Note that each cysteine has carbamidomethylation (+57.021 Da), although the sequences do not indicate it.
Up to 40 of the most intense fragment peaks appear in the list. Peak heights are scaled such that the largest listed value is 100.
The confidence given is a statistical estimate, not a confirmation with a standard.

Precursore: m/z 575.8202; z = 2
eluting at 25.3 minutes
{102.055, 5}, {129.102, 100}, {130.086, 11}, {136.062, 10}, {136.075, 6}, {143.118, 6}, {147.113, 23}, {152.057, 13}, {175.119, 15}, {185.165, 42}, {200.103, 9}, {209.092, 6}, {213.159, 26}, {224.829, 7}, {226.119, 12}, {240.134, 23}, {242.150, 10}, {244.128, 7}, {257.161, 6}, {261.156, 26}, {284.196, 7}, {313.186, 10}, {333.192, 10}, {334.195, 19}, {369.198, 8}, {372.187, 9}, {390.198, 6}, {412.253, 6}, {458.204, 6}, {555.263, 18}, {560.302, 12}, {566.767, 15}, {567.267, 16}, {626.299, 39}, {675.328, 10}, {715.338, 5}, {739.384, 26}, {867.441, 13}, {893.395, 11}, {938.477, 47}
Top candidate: VIAQIAGEGHR (prob. 99%)
Modified residues: none
Molecular formula: C49H83N17O15
Precursor mass error: +0.3 ppm
Bond coverage: 7 of 10
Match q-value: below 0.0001
Measured neutral mass: 1149.626 Da
Residues whose order the peaks leave open: V1-I2, G7-E8, G9-H10
What each peak is: y1 175.119, y3 369.198, y5 555.263, y6 626.299, y7 739.384, y8 867.441, y9 938.477, b2 213.159, b3 284.196, b4 412.253, a2 185.165, IAG internal 242.150, IAQ internal 313.186, E immonium 102.055

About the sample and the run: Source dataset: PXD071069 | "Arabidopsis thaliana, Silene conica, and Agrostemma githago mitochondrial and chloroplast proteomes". Cleavage enzyme: trypsin. MS2 spectra: HCD, acquired on Q Exactive HF.